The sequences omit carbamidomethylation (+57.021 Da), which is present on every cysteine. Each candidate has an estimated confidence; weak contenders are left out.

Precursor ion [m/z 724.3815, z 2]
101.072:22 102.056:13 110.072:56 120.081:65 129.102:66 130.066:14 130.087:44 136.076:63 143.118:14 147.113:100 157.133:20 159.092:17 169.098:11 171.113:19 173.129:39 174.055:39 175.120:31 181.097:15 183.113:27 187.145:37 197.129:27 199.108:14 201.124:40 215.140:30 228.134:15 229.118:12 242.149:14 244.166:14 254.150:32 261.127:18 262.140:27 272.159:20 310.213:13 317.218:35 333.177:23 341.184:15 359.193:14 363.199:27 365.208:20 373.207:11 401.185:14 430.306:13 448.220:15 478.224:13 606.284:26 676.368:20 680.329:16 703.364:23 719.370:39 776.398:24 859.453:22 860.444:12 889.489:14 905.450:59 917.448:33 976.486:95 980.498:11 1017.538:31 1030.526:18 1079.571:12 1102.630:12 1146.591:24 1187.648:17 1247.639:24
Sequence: VTTGIAWLQDSTR [confident]
Modified residues: none
Bond coverage: 10 of 12
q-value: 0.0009
Order not fixed by the main ion series: V1-T2, S11-T12
Ion assignments:
* 101.072 = immonium Q
* 159.092 = immonium W
* 173.129 = a2
* 175.120 = y1
* 183.113 = b2-H2O
* 201.124 = b2
* 242.149 = internal-GIA
* 254.150 = internal-TGI-H2O
* 272.159 = internal-TGI
* 341.184 = b4-H2O
* 359.193 = b4
* 363.199 = y3
* 373.207 = internal-TTGI
* 478.224 = y4
* 606.284 = y5
* 719.370 = y6
* 905.450 = y7
* 976.486 = y8
* 1146.591 = y10
* 1247.639 = y11
Looks chimeric with: FRETIELQIGLK [z=2] - y1 147.113, y3 317.218, y4 430.306, b6 776.398, b8 1017.538, b10 1187.648

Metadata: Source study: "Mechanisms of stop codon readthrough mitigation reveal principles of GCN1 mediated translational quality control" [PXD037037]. The study's record names Caenorhabditis elegans and Homo sapiens. The digesting enzyme was trypsin. Recorded with HCD fragmentation (instrument: Q Exactive HF).